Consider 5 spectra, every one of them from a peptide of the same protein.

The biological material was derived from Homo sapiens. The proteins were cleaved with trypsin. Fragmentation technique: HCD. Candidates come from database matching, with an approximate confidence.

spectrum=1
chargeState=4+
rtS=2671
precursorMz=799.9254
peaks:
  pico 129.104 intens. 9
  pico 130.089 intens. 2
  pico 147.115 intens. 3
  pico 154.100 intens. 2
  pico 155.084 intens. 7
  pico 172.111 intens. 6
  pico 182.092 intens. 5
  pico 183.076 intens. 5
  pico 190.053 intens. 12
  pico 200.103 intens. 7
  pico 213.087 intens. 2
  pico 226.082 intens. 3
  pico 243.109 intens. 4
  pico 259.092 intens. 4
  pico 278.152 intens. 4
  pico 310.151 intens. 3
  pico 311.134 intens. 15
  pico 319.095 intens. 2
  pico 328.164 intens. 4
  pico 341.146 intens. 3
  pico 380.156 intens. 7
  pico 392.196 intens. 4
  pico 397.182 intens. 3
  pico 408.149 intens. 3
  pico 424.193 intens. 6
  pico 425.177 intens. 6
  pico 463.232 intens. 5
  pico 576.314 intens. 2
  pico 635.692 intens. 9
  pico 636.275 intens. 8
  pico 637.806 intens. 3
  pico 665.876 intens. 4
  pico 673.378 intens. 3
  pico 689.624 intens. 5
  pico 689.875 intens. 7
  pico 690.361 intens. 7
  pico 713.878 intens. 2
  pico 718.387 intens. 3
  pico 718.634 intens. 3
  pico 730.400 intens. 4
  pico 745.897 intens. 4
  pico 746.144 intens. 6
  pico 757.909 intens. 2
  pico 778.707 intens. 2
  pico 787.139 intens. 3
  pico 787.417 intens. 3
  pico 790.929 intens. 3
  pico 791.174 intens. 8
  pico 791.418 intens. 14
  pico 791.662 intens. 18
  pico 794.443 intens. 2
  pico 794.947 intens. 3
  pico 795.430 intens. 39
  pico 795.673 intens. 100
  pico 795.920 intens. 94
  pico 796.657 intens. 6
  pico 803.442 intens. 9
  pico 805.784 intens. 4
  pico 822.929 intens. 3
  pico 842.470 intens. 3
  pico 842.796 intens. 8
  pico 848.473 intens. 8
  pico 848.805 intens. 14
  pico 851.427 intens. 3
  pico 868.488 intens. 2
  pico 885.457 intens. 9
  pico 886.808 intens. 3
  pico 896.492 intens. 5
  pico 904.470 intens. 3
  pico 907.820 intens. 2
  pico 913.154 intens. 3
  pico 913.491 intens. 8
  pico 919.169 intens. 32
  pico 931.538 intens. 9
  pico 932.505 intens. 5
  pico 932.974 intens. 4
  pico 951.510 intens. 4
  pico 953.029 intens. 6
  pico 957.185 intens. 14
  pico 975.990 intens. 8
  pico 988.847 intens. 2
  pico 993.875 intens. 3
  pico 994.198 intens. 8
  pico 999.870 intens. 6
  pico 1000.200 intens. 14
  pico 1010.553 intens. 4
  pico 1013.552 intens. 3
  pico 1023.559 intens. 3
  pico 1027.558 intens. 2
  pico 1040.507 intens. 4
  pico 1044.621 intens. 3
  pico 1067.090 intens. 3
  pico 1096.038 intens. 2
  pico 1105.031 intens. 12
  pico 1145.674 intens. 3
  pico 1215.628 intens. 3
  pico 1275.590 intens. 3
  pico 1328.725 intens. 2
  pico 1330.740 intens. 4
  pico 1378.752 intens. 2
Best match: QAQNPDQGPKLDLGFKEGQTIKLNIANMK
Reliability: 99%
Interpreted peaks:
y1 147.115
y2 278.152
y3 392.196
y4 463.232
y5 576.314
y6 690.361
y7 803.442
y8 931.538
y9 1044.621
y10 1145.674
y12 1330.740
y12 2+ 665.876
y13 2+ 730.400
y14 2+ 794.443
y16 2+ 896.492
y17 2+ 953.029
y17 3+ 635.692
y18 2+ 1010.553
y19 2+ 1067.090
y22 3+ 805.784
y23 3+ 848.473
y24 3+ 886.808
y25 3+ 919.169
y26 3+ 957.185
y27 3+ 999.870
y28 3+ 1023.559
b2 200.103
b3 328.164
y1-NH3 130.089
b2-H2O 182.092
b2-NH3 183.076
b3-H2O 310.151
b3-NH3 311.134
b4-H2O 424.193
b4-NH3 425.177
b6-H2O 636.275
b12-NH3 1275.590
b12-H2O 2+ 637.806
a2 172.111
precursor-H2O 4+ 795.430
precursor-NH3 4+ 795.673
PD internal 213.087
QN internal 243.109
PDQ internal 341.146
y14 2+ M+1 794.947
precursor-NH3 4+ M+1 795.920
y23 3+ M+1 848.805
y27 3+ M+1 1000.200

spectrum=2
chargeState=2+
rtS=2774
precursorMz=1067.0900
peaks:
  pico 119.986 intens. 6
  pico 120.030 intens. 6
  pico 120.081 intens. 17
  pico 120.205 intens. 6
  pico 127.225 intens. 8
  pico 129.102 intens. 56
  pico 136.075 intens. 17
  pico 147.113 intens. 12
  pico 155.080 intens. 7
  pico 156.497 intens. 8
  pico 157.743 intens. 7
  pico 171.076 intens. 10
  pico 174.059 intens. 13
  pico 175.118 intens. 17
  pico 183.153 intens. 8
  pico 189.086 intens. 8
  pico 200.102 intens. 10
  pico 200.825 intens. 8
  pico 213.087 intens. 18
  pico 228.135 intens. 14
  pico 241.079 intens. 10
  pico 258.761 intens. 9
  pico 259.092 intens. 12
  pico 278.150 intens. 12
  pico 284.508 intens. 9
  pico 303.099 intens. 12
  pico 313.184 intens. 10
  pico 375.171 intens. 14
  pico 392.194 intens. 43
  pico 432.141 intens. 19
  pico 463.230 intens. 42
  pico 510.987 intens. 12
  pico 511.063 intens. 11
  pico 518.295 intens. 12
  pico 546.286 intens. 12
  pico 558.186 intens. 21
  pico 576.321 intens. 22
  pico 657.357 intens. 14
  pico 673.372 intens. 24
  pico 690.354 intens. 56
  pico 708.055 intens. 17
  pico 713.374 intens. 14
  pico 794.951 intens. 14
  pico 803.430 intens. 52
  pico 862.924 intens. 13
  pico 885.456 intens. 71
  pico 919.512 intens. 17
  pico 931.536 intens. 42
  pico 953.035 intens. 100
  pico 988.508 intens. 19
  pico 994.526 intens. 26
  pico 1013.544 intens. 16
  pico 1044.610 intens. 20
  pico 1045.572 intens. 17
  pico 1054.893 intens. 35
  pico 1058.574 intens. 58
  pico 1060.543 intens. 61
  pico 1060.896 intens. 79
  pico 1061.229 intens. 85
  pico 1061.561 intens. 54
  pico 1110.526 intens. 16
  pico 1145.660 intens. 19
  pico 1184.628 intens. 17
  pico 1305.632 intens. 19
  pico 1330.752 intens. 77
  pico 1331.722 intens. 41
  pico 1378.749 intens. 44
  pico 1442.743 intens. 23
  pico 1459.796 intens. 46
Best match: LDLGFKEGQTIKLNIANMK
Reliability: 99%
Interpreted peaks:
y1 147.113
y2 278.150
y3 392.194
y4 463.230
y5 576.321
y6 690.354
y8 931.536
y9 1044.610
y10 1145.660
y13 1459.796
y17 2+ 953.035
b5 546.286
b7 803.430
b9 988.508
b12 1330.752
y1-H2O 129.102
y3-NH3 375.171
y13-NH3 1442.743
b6-NH3 657.357
b11-H2O 1184.628
b17-H2O 2+ 919.512
a5 518.295
precursor-NH3 2+ 1058.574
LN internal 228.135
immonium F 120.081

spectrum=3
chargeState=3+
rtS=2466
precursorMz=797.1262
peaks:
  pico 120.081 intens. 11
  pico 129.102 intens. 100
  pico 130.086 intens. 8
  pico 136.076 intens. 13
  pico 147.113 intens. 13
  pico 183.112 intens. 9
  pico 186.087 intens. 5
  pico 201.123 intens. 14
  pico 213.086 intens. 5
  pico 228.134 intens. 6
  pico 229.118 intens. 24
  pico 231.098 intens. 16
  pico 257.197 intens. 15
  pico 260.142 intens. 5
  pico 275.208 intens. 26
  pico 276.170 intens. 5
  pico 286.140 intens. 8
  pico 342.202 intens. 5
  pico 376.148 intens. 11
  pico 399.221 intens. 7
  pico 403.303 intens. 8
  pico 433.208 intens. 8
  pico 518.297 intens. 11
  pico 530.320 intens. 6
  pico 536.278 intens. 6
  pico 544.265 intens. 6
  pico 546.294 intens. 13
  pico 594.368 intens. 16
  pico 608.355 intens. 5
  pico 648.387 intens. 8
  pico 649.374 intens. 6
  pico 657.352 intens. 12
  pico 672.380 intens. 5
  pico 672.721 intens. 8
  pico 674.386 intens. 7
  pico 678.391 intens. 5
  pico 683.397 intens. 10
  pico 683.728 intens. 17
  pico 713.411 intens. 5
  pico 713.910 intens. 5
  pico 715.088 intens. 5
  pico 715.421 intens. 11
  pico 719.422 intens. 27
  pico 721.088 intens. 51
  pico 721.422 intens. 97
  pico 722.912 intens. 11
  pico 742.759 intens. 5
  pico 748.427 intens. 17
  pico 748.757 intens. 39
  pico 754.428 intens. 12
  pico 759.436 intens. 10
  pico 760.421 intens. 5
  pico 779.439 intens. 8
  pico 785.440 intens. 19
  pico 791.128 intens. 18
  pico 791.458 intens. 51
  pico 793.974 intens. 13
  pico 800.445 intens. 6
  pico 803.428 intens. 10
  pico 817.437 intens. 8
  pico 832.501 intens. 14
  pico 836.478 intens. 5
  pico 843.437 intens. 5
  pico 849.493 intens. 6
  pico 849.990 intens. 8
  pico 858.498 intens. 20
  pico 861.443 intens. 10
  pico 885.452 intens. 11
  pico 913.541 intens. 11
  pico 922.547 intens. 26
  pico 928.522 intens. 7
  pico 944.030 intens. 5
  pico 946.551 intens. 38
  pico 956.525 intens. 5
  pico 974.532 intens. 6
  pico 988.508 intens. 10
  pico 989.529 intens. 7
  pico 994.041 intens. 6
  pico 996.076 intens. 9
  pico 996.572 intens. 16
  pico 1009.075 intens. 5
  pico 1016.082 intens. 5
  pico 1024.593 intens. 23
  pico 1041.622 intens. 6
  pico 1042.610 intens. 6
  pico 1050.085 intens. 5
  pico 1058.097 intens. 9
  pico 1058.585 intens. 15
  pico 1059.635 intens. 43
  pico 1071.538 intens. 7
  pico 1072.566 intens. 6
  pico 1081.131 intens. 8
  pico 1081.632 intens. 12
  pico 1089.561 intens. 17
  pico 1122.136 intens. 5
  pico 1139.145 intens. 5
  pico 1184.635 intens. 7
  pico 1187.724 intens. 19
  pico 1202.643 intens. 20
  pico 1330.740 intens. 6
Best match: LDLGFKEGQTIKLNIANMKKK
Reliability: 99%
Interpreted peaks:
y1 147.113
y2 275.208
y3 403.303
y5 648.387
y6 719.422
y7 832.501
y8 946.551
y9 1059.635
y9 2+ 530.320
y10 1187.724
y10 2+ 594.368
y14 2+ 793.974
y15 2+ 858.498
y16 2+ 922.547
y17 2+ 996.076
y18 2+ 1024.593
y18 3+ 683.397
y19 2+ 1081.131
y19 3+ 721.088
y20 3+ 759.436
b2 229.118
b3 342.202
b4 399.221
b5 546.294
b6 674.386
b7 803.428
b9 988.508
b10 1089.561
b11 1202.643
b12 1330.740
b14 2+ 779.439
b17 2+ 928.522
b18 2+ 994.041
b19 2+ 1058.097
b20 2+ 1122.136
y1-H2O 129.102
y1-NH3 130.086
y2-H2O 257.197
y9-NH3 1042.610
y15-H2O 2+ 849.493
y15-NH3 2+ 849.990
y16-H2O 2+ 913.541
y18-NH3 2+ 1016.082
b10-H2O 1071.538
b10-H2O 2+ 536.278
b11-H2O 1184.635
b13-H2O 2+ 713.411
b13-NH3 2+ 713.910
a2 201.123
a5 518.297
precursor-H2O 3+ 791.128
precursor-NH3 3+ 791.458
GQ internal 186.087
LN internal 228.134
MK internal 260.142
FK internal 276.170
DLG internal 286.140
DLGF internal 433.208
immonium F 120.081
y18 3+ M+1 683.728
y19 3+ M+1 721.422
y17 2+ M+1 996.572
y19 2+ M+1 1081.632

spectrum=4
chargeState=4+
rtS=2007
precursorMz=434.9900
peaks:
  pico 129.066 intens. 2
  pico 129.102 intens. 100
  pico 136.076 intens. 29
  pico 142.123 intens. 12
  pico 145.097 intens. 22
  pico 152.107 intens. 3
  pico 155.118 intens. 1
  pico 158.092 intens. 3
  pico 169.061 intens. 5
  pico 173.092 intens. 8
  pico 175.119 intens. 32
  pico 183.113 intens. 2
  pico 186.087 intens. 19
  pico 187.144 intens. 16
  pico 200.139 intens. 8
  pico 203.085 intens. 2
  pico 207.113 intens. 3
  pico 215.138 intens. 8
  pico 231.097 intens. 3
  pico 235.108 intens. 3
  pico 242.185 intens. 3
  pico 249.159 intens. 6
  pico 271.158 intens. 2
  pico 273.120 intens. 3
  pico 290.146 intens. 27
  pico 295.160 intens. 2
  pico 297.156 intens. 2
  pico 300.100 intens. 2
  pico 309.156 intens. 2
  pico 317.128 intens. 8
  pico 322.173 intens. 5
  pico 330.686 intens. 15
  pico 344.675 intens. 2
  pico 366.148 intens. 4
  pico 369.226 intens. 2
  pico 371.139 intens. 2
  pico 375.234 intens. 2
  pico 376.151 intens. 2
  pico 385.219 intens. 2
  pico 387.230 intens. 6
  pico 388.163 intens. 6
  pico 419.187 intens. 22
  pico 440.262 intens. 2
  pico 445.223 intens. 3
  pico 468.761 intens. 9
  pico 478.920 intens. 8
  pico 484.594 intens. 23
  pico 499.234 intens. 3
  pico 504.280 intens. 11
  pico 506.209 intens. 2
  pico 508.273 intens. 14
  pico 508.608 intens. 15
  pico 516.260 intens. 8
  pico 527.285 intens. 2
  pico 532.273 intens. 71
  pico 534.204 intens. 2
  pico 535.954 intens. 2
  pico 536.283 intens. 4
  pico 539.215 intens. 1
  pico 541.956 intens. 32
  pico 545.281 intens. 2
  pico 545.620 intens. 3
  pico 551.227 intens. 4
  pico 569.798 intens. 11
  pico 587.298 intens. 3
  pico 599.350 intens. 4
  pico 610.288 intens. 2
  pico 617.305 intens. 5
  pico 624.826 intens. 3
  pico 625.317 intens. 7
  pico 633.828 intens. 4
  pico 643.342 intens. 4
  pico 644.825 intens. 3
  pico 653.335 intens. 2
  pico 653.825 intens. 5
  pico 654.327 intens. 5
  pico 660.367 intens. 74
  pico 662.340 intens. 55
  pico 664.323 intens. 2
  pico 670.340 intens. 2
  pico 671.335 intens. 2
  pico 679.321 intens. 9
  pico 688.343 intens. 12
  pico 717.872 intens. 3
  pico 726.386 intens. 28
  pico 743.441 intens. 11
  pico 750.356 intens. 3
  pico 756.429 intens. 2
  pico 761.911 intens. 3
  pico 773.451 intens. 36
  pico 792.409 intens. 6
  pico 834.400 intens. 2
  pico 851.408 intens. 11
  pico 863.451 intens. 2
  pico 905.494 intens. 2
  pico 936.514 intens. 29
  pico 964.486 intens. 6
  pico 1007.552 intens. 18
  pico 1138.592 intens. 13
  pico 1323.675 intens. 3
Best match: ITAKGQMAYIKLEDR
Reliability: 99%
Interpreted peaks:
y1 175.119
y2 290.146
y3 419.187
y4 532.273
y5 660.367
y5 2+ 330.686
y6 773.451
y6 2+ 387.230
y7 936.514
y7 2+ 468.761
y8 1007.552
y8 2+ 504.280
y9 1138.592
y9 2+ 569.798
y10 2+ 633.828
y11 1323.675
y11 2+ 662.340
y12 2+ 726.386
y12 3+ 484.594
y13 2+ 761.911
y13 3+ 508.273
y14 3+ 541.956
b2 215.138
b6 599.350
b9 964.486
y1-NH3 158.092
y2-NH3 273.120
y5-NH3 643.342
y5-NH3 2+ 322.173
y6-NH3 756.429
y10-H2O 2+ 624.826
y10-NH3 2+ 625.317
y11-H2O 2+ 653.335
y11-NH3 2+ 653.825
y12-NH3 2+ 717.872
a2 187.144
TA-CO internal 145.097
TA internal 173.092
GQ internal 186.087
AK internal 200.139
MA internal 203.085
AY-CO internal 207.113
AY internal 235.108
IK internal 242.185
GQM internal 317.128
MAY internal 366.148
AKGQ internal 385.219
GQMA internal 388.163
KGQM internal 445.223
immonium Y 136.076
y13 3+ M+1 508.608
y11-NH3 2+ M+1 654.327

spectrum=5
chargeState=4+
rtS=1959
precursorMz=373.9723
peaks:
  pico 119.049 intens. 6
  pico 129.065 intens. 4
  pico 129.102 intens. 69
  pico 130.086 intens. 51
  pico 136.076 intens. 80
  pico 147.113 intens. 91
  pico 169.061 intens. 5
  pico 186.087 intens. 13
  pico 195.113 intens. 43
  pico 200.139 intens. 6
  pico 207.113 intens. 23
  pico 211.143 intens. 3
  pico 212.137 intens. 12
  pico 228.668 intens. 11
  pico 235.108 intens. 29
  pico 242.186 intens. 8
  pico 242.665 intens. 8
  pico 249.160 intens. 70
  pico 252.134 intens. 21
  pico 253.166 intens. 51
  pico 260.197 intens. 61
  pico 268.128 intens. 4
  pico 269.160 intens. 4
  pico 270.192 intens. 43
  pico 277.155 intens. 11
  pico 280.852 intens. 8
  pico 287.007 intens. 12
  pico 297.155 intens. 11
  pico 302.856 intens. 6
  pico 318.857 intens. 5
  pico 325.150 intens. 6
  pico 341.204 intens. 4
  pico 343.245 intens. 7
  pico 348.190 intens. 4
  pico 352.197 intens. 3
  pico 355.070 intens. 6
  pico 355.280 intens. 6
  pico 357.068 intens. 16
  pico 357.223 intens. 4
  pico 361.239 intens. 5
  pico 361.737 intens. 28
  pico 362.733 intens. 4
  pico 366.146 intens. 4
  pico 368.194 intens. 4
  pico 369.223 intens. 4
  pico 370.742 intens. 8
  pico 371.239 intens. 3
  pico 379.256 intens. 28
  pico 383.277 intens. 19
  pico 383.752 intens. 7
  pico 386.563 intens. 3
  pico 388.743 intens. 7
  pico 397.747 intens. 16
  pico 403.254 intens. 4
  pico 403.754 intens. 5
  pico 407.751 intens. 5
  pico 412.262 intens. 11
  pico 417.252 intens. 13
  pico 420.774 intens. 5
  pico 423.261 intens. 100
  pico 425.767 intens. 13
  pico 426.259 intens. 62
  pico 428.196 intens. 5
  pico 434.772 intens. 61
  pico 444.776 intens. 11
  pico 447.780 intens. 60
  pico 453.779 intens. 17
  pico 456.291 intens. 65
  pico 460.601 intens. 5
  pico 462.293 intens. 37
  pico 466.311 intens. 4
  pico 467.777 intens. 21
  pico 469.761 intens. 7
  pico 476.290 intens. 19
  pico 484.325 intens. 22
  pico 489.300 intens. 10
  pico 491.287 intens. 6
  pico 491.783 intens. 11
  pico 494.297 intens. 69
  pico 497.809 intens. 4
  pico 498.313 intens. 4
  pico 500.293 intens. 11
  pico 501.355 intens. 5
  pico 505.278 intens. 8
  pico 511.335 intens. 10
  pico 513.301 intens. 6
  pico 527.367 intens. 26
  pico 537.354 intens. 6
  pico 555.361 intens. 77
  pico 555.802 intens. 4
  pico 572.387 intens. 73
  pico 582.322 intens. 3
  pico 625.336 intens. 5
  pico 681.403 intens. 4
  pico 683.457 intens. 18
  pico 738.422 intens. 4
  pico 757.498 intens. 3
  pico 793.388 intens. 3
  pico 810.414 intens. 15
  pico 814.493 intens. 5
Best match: LRITAKGQMAYIK
Reliability: 99%
Interpreted peaks:
y1 147.113
y2 260.197
y3 423.261
y4 494.297
y5 625.336
y7 810.414
y8 2+ 469.761
y9 2+ 505.278
y10 2+ 555.802
y12 3+ 460.601
b2 270.192
b3 383.277
b4 484.325
b4 2+ 242.665
b5 555.361
b6 683.457
b7 2+ 370.742
b8 2+ 434.772
b9 2+ 500.293
y1-H2O 129.102
y1-NH3 130.086
y2-H2O 242.186
y4-H2O 476.290
y7-NH3 793.388
b2-NH3 253.166
b4-H2O 466.311
b5-H2O 537.354
b7-H2O 2+ 361.737
b8-H2O 2+ 425.767
b8-NH3 2+ 426.259
b9-H2O 2+ 491.287
b9-NH3 2+ 491.783
a3 355.280
a5 527.367
GQ internal 186.087
AK internal 200.139
AY-CO internal 207.113
AY internal 235.108
YI-CO internal 249.160
YI internal 277.155
AYI internal 348.190
MAY internal 366.146
RIT internal 371.239
immonium Y 136.076

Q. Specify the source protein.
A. Adaptin ear-binding coat-associated protein 2 (NECAP2, Q9NVZ3).

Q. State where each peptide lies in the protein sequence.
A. LRITAKGQMAYIK (46-58), ITAKGQMAYIKLEDR (48-62), QAQNPDQGPKLDLGFKEGQTIKLNIANMK (138-166), LDLGFKEGQTIKLNIANMK (148-166), LDLGFKEGQTIKLNIANMKKK (148-168).

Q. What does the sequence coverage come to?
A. 48 out of 263 residues (18%).